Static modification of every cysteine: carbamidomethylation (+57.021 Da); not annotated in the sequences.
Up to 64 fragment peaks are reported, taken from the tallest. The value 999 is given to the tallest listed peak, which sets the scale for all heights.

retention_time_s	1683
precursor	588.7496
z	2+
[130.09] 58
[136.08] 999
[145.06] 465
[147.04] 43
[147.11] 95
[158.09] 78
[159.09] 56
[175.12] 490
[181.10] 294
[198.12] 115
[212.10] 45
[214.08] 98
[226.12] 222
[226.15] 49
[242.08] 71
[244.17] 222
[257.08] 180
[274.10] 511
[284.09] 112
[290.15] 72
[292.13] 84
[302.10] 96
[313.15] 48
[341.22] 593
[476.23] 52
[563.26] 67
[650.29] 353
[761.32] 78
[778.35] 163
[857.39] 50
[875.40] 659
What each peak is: 145.06 a_2, 158.09 y_1-NH3, 159.09 imm. W, 175.12 y_1, 198.12 PQ-CO internal, 226.12 PQ internal, 274.10 a_3, 284.09 b_3-H2O, 290.15 y_2, 302.10 b_3, 313.15 PQS internal, 476.23 y_3, 563.26 y_4, 650.29 y_5, 761.32 y_6-NH3, 778.35 y_6, 857.39 y_7-H2O, 875.40 y_7
Potential peptides:
* GDEPQSSWDR	0.99
Mods: none
Chemical formula: C48H69N15O20
Precursor mass error: +0.3 ppm
Explained intensity: 57%
Bonds covered: 7 of 9
Organism: Equus caballus
Cleavage: one end was not made by the enzyme
Order not fixed by the main ion series: G1-E3

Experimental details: Organism(s): Equus caballus. Conditions of this sample: material: synovial fluid; health: osteochondrosis; extract: ProteoMiner low-abundance protein enrichment, on-bead tryptic digest. Digestion was done with trypsin. Source instrument: Q Exactive.